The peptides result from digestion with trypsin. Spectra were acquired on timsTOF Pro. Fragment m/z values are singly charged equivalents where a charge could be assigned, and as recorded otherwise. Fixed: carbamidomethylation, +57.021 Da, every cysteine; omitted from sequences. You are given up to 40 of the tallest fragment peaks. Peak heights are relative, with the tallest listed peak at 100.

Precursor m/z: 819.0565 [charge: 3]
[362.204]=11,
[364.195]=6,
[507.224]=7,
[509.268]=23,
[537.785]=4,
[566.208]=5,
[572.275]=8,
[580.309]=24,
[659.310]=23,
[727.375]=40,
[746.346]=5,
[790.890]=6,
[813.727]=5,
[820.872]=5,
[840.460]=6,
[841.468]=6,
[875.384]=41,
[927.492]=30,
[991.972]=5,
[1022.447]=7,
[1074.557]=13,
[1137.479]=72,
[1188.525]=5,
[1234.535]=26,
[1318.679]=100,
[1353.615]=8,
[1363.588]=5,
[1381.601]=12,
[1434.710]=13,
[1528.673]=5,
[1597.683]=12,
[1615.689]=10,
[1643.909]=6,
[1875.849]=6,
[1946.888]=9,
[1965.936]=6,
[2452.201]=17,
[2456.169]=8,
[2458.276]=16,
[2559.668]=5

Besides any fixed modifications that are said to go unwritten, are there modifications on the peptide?
Nope.

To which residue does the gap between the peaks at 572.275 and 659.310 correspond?
With a residue mass of 87.032, serine (S) matches the gap of 87.035.

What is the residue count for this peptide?
Peptide length = 21 residues.

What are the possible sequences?
RQDATSSEFDPFFSLFAFTNK
Match probability: 99%

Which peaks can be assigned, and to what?
362.204: y3; 364.195: y6 2+; 507.224: int. FDPF; 509.268: y4; 537.785: y9 2+; 572.275: b5; 580.309: y5; 659.310: b6; 727.375: y6; 746.346: b7; 790.890: y13 2+; 840.460: y7; 841.468: y7 isotope; 875.384: b8; 927.492: y8; 1022.447: b9; 1074.557: y9; 1137.479: b10; 1234.535: b11; 1318.679: y11; 1363.588: b12-H2O; 1381.601: b12; 1528.673: b13; 1597.683: b14-H2O; 1615.689: b14; 1875.849: b16; 1946.888: b17

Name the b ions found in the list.
b5, b6, b7, b8, b9, b10, b11, b12, b13, b14, b16 and b17.

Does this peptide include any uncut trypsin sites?
The chain stayed uncut after R1, which makes 1.

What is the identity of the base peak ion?
The peak at m/z 1318.679 is the ion y11, which here means the last 11 residues (PFFSLFAFTNK), charge 1+.